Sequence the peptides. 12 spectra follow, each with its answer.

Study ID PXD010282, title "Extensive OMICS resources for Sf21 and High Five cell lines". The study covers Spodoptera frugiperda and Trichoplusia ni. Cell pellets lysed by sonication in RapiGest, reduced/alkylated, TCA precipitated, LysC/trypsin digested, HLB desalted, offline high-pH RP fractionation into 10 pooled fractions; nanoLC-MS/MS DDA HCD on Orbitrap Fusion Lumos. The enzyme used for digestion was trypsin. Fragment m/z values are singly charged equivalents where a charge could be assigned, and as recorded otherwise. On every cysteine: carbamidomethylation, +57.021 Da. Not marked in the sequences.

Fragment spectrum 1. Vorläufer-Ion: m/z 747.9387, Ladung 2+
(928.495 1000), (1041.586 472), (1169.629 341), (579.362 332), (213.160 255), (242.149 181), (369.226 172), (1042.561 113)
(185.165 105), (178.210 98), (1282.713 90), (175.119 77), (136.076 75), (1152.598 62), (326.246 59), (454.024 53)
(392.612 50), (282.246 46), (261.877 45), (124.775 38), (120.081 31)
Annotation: 136.076 is Imm-Y; 175.119 is y1; 185.165 is a2; 213.160 is b2; 242.149 is int(IQ); 326.246 is b3; 369.226 is y3; 579.362 is y5; 928.495 is y8; 1041.586 is y9; 1152.598 is y10-NH3; 1169.629 is y10; 1282.713 is y11
Putative peptide: VLIQLGYEPLPPR
Assignment confidence: 0.99

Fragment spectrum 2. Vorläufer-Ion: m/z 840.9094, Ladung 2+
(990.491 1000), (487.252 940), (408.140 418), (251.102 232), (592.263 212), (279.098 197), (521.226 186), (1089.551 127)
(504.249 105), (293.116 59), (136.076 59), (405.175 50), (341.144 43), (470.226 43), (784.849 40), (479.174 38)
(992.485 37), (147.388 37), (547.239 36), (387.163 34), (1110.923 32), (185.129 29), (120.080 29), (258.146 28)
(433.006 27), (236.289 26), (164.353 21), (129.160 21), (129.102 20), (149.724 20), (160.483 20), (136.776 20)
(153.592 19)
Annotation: 129.102 is y1-H2O; 136.076 is Imm-Y; 185.129 is int(LA); 251.102 is a2; 258.146 is y2-H2O; 279.098 is b2; 293.116 is int(YE); 341.144 is int(PNE); 405.175 is int(PGSY); 408.140 is b3; 470.226 is y4-NH3; 487.252 is y4; 504.249 is int(PGSYV); 521.226 is b4; 592.263 is b5; 990.491 is y9; 1089.551 is y10
Putative peptide: DYELAVPGSYVPNEK
Assignment confidence: 0.90

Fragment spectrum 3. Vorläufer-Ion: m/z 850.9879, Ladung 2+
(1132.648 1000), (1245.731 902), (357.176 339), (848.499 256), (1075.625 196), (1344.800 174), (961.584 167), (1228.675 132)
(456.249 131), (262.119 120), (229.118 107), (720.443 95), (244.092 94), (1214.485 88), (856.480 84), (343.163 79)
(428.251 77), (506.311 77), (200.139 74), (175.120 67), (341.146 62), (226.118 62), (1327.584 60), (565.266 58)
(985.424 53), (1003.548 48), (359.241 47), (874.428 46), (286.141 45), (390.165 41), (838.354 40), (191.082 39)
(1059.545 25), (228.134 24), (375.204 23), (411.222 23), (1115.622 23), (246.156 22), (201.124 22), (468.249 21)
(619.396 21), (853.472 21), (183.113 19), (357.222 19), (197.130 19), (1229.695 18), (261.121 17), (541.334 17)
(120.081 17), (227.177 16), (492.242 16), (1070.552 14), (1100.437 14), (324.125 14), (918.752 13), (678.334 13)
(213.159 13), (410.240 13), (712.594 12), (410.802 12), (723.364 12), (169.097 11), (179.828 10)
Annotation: 120.081 is Imm-F; 175.120 is y1; 200.139 is int(QV-CO); 201.124 is a2; 213.159 is int(VL); 228.134 is int(QV); 229.118 is b2; 244.092 is int(DQ); 246.156 is y2; 343.163 is int(DQV); 357.176 is b3; 359.241 is y3; 428.251 is a4; 456.249 is b4; 506.311 is y4; 619.396 is y5; 720.443 is y6; 723.364 is b7-NH3; 848.499 is y7; 853.472 is b8; 961.584 is y8; 1075.625 is y9; 1115.622 is y10-NH3; 1132.648 is y10; 1245.731 is y11; 1344.800 is y12
Putative peptide: LDQVLGNIQTLFLAR
Assignment confidence: 0.99

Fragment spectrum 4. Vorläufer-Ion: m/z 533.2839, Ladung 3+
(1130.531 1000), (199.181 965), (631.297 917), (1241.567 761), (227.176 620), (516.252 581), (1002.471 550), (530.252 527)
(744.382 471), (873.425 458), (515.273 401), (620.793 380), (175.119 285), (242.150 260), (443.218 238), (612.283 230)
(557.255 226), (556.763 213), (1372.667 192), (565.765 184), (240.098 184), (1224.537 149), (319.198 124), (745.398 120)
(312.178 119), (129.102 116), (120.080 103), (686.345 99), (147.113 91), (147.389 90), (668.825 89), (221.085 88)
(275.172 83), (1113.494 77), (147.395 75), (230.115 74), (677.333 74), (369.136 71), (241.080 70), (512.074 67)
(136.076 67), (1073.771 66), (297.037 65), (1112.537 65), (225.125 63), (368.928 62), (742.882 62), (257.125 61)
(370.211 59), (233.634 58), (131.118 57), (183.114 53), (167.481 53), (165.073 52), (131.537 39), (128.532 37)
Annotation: 175.119 is y1; 199.181 is a2; 227.176 is b2; 242.150 is int(IQ); 257.125 is int(QQ); 312.178 is y2; 370.211 is int(IQQ); 443.218 is y3; 530.252 is y4; 556.763 is y9-H2O 2+; 557.255 is y9-NH3 2+; 565.765 is y9 2+; 620.793 is y10-H2O 2+; 631.297 is y5; 677.333 is y11-H2O 2+; 686.345 is y11 2+; 742.882 is y12 2+; 744.382 is y6; 873.425 is y7; 1002.471 is y8; 1113.494 is y9-NH3; 1130.531 is y9; 1241.567 is y10-NH3
Putative peptide: ILIQQEELTSMHR
Assignment confidence: 0.99

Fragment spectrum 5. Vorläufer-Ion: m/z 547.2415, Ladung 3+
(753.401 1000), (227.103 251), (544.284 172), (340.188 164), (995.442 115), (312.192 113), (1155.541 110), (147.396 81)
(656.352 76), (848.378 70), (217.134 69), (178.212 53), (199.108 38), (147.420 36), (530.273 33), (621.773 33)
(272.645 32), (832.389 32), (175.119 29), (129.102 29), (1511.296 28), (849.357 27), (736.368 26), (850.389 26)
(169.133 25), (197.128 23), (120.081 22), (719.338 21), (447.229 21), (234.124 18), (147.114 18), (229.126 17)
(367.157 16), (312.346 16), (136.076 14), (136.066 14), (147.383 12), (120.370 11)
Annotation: 120.081 is Imm-F; 136.076 is Imm-Y; 175.119 is y1; 229.126 is y2-NH3; 234.124 is a2; 272.645 is y5 2+; 447.229 is y4; 544.284 is y5
Putative peptide: NFHSM[+15.9949]YYHPSNAR
Assignment confidence: 0.90

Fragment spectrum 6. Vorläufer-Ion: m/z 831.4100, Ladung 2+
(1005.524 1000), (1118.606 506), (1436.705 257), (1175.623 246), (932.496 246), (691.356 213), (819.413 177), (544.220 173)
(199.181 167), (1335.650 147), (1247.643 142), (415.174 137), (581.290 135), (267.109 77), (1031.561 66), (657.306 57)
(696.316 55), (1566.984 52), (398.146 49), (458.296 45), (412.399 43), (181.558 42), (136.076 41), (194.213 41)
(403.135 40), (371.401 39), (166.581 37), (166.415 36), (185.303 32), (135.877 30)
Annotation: 136.076 is Imm-Y; 267.109 is int(HE); 398.146 is b3-NH3; 415.174 is b3; 544.220 is b4; 581.290 is y4; 657.306 is b5; 696.316 is y5; 1005.524 is y8; 1118.606 is y9; 1247.643 is y10
Putative peptide: YNHELPVLDVCFR
Assignment confidence: 0.90

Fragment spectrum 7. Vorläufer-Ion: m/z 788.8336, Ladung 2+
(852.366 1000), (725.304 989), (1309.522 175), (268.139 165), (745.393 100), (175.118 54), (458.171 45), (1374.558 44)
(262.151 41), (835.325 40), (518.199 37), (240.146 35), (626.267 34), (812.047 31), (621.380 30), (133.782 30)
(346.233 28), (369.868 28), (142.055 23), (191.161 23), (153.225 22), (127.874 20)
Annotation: 175.118 is y1; 240.146 is a2; 268.139 is b2; 458.171 is int(PGMGD); 626.267 is y4; 725.304 is b7; 852.366 is y6; 1309.522 is y11
Putative peptide: [-17.0265]-QRPGMGDPEQCYR
Assignment confidence: 0.90

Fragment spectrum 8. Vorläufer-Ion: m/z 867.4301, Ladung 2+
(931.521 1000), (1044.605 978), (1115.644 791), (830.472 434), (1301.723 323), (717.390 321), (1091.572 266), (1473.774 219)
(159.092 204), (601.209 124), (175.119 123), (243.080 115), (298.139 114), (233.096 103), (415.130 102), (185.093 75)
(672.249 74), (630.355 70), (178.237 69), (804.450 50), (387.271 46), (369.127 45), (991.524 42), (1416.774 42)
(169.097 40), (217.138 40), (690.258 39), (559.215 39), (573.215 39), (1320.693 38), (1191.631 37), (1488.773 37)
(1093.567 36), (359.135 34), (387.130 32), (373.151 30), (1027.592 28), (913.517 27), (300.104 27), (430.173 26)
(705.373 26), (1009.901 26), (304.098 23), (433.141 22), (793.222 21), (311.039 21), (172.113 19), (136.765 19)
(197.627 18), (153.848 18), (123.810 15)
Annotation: 159.092 is Imm-W; 175.119 is y1; 233.096 is a2; 243.080 is b2-H2O; 300.104 is b3-H2O; 304.098 is int(MGD); 359.135 is int(GDW); 373.151 is int(DWA); 387.271 is y3; 415.130 is b4-H2O; 430.173 is int(GDWA); 433.141 is b4; 601.209 is b5-H2O; 630.355 is y5; 672.249 is b6-H2O; 690.258 is b6; 717.390 is y6; 830.472 is y7; 913.517 is y8-H2O; 931.521 is y8; 1044.605 is y9; 1115.644 is y10; 1301.723 is y11; 1473.774 is y13
Putative peptide: EMGDWALTLSNELVR
Assignment confidence: 0.99

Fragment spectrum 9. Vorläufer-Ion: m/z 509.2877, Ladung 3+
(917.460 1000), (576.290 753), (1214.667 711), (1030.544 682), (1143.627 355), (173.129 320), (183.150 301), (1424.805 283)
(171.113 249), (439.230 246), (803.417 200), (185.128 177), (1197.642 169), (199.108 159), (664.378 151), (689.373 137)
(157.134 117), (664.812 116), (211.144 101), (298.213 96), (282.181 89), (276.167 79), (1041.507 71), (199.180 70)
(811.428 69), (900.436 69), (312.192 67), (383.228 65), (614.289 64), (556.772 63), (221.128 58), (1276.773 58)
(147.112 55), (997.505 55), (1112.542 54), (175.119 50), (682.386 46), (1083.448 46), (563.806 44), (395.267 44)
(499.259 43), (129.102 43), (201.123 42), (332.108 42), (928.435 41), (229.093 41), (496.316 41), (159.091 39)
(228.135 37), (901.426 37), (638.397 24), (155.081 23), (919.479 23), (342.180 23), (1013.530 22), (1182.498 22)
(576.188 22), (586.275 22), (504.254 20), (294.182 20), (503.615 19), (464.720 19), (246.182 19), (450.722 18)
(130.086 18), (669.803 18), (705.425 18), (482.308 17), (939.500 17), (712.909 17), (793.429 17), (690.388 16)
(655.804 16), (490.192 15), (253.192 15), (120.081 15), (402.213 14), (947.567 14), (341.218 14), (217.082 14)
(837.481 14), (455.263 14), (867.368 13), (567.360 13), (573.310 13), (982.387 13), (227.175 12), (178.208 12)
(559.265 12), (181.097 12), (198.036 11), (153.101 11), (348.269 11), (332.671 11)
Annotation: 157.134 is int(IA-CO); 171.113 is a2; 175.119 is y1; 181.097 is b2-H2O; 183.150 is int(PI-CO); 185.128 is int(IA); 199.108 is b2; 199.180 is int(LI-CO); 211.144 is int(PI); 227.175 is int(LI); 228.135 is int(IN); 229.093 is int(NN); 276.167 is y2; 282.181 is int(PIA); 294.182 is b3-H2O; 298.213 is int(IAL); 312.192 is b3; 341.218 is int(LIN); 342.180 is int(INN); 383.228 is b4; 395.267 is int(PIAL); 402.213 is y6 2+; 439.230 is y3; 450.722 is y7-NH3 2+; 455.263 is int(LINN); 496.316 is b5; 503.615 is prec-NH3 3+; 559.265 is y4-NH3; 563.806 is y9-NH3 2+; 576.290 is y4; 664.378 is y11 2+; 689.373 is y5; 705.425 is b7-H2O; 712.909 is y12 2+; 803.417 is y6; 837.481 is b8; 900.436 is y7-NH3; 917.460 is y7; 1030.544 is y8; 1143.627 is y9; 1197.642 is y10-NH3; 1214.667 is y10; 1424.805 is y12
Putative peptide: TPIALINNIHYTR
Assignment confidence: 0.99

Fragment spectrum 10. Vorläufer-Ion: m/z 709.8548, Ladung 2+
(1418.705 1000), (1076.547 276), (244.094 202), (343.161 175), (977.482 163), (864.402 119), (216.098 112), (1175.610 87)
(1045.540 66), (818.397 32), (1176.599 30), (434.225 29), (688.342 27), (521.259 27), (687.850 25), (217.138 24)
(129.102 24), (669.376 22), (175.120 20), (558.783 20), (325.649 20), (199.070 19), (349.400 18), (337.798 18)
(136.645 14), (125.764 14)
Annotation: 129.102 is y1-H2O; 216.098 is a2; 244.094 is b2; 343.161 is b3; 434.225 is y4; 521.259 is y5; 864.402 is y8; 977.482 is y9; 1076.547 is y10; 1175.610 is y11; 1418.705 is prec
Putative peptide: NEVVLDDLSTADK
Assignment confidence: 0.99

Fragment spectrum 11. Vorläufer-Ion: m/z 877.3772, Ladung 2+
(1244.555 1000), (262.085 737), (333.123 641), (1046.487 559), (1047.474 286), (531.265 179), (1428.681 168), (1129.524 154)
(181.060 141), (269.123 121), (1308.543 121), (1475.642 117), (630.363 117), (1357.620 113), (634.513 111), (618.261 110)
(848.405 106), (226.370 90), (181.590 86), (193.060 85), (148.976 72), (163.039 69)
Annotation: 262.085 is b2; 269.123 is b3-CH4SO; 333.123 is b3; 531.265 is y4; 1046.487 is y9; 1129.524 is y10-CH4SO; 1244.555 is y11-CH4SO; 1308.543 is y11; 1428.681 is y13-CH4SO; 1475.642 is y13-NH3
Putative peptide: NM[+15.9949]ALDM[+15.9949]GSELENQNR
Assignment confidence: 0.90

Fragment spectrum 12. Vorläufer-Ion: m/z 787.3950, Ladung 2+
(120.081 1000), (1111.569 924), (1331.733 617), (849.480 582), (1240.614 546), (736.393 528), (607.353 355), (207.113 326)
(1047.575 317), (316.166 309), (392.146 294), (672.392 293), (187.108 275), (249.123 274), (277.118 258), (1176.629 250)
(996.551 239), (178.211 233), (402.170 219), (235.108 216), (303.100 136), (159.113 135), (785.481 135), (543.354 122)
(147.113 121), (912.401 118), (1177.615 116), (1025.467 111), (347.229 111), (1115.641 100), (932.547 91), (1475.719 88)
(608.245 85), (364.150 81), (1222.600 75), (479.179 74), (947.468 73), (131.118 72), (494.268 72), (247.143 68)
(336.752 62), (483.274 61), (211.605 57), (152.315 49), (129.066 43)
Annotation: 120.081 is Imm-F; 147.113 is y1; 159.113 is a2; 187.108 is b2; 207.113 is int(SF-CO); 235.108 is int(SF); 249.123 is int(FE-CO); 277.118 is int(FE); 316.166 is b3-H2O; 347.229 is y3; 364.150 is int(SFE); 392.146 is int(FED); 479.179 is int(SFED); 494.268 is y4; 543.354 is y5-CH4SO; 607.353 is y5; 672.392 is y6-CH4SO; 736.393 is y6; 785.481 is y7-CH4SO; 849.480 is y7; 932.547 is y8-CH4SO; 996.551 is y8; 1047.575 is y9-CH4SO; 1111.569 is y9; 1222.600 is y10-H2O; 1240.614 is y10
Putative peptide: VSFEDFLELM[+15.9949]TVK
Assignment confidence: 0.99